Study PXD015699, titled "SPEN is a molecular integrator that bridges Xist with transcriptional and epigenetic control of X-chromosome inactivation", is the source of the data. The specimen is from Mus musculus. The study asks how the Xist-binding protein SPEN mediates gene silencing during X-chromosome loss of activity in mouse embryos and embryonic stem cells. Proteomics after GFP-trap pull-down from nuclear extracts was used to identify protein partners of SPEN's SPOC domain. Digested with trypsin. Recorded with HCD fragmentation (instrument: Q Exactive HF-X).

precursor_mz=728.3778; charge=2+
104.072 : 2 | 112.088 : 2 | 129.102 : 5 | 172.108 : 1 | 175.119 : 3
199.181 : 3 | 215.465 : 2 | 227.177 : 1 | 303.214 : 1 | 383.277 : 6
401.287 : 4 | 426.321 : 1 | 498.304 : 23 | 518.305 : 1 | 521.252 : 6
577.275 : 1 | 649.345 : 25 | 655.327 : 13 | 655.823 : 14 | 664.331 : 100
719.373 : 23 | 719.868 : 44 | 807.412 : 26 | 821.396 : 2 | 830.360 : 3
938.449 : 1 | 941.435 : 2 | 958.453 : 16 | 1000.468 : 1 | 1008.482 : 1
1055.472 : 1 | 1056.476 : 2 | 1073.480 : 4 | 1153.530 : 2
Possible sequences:
#1 IIRDHGDMTNRK (confidence 0.99)
Chemical formula: C59H102N22O19S
Calculated monoisotopic mass: 1454.7412 Da
Precursor mass error: -0.1 ppm
Cleavages seen: 8 of 11
Taxon: Mus musculus
Measured neutral mass: 1454.741 Da
Order not shown by the fragments: G6-D7, T9-N10
Peak labels: precursor-NH3²⁺ 719.868; b(7) 807.412; y(5) 649.345; precursor-H2O²⁺ 719.373; b(4) 498.304; y(8) 958.453; b(11)²⁺ iso1 655.823; b(11)²⁺ 655.327; b(3) 383.277; y(1)-H2O 129.102; y(9) 1073.480; a(2) 199.181; y(7) 821.396; y(8)-NH3 941.435; imm. R-NH3 112.088; b(2) 227.177; y(2) 303.214; b(10)²⁺ 577.275; y(4) 518.305; y(9)-H2O 1055.472; b(8) 938.449